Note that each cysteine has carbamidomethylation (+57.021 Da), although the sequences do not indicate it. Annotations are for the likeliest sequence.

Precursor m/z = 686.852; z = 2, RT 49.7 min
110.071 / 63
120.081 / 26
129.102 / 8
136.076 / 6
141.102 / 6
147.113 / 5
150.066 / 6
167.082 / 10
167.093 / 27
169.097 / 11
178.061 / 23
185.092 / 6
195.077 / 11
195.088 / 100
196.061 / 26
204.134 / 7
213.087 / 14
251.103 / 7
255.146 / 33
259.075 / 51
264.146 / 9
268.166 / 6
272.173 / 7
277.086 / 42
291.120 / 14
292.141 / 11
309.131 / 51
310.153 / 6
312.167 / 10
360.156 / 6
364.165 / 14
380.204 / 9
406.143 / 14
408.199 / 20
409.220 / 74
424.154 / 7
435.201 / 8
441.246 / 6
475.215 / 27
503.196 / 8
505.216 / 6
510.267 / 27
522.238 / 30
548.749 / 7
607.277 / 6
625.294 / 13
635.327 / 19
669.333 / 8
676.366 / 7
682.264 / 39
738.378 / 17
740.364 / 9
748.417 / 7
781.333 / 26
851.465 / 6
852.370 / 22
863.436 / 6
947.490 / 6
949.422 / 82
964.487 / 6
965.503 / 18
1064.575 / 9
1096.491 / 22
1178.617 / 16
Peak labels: imm. H 110.071 | a(2) 167.093 | b(2) 195.088 | y(2) 255.146 | b(3)-H2O 291.120 | internal PGH 292.141 | b(3) 309.131 | y(3) 312.167 | a(4) 380.204 | b(4) 408.199 | y(4) 409.220 | internal NVNI 441.246 | b(5)-NH3 505.216 | y(5) 510.267 | b(5) 522.238 | y(6) 625.294 | b(6) 635.327 | y(7) 738.378 | b(7) 748.417 | y(8) 851.465 | b(8) 863.436 | y(9)-H2O 947.490 | b(9) 964.487 | y(9) 965.503 | y(10) 1064.575 | y(11) 1178.617
First choice: GHNVNIIDTPGHV
How sure: 99%
Formula: C59H93N19O19 | Calculated monoisotopic mass: 1371.6895 Da | Share of listed intensity explained: 50% | Cleavages seen: 10 of 12 | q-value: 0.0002 | Protein match: Elongation factor G (fusA, A0A857DG05) | Location: 74-86 | Taxon: Dehalobacter restrictus | Observed mass: 1371.689 Da | Specificity: one end was not made by the enzyme

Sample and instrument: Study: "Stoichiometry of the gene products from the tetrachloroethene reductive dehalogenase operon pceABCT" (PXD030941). The sample was taken from Dehalobacter restrictus. Peptides were generated by digestion with trypsin. The mass spectrometer used was Orbitrap Exploris 480, with HCD as the fragmentation method.